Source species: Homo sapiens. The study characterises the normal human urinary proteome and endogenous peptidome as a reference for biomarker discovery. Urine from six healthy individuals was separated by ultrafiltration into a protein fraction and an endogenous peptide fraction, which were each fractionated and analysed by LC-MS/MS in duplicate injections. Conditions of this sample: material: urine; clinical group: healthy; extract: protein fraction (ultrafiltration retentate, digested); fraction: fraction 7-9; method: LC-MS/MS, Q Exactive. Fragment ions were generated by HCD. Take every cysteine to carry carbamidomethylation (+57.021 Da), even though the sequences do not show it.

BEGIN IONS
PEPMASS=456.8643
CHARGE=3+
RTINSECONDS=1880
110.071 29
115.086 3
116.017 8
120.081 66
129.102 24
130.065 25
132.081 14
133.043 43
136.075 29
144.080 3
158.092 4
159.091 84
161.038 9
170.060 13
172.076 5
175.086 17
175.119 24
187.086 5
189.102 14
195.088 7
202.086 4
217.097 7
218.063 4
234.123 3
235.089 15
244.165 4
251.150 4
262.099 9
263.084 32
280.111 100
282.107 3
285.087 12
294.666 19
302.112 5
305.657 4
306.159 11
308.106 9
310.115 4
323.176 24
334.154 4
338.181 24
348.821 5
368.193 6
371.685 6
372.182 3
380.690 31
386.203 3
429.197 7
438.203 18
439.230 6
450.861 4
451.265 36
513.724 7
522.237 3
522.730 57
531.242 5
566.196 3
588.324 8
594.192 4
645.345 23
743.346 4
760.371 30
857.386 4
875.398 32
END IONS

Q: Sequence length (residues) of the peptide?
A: Residue count: 10.

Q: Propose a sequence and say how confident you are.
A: CFWDN(deam)GHLYR, 0.99

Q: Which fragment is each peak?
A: H immonium at 110.07; F immonium at 120.08; a1 at 133.04; Y immonium at 136.08; y1-17 at 158.09; W immonium at 159.09; y1 at 175.12; internal GH at 195.09; internal HL at 251.15; a2 at 280.11; y4^2+ at 294.67; internal WD at 302.11; internal FW-28 at 306.16; b2 at 308.11; internal N(deam)GH at 310.12; y5^2+ at 323.18; internal FW at 334.15; y2 at 338.18; y6^2+ at 380.69; y7-18^2+ at 429.20; y7^2+ at 438.20; precursor-18^3+ at 450.86; y3 at 451.27; y8-18^2+ at 522.24; y8-17^2+ at 522.73; y8^2+ at 531.24; y4 at 588.32; y5 at 645.35; y6-17 at 743.35; y6 at 760.37; y7-18 at 857.39; y7 at 875.40

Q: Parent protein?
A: Phosphoinositide-3-kinase-interacting protein 1 (PIK3IP1, Q96FE7), residues 25 to 34.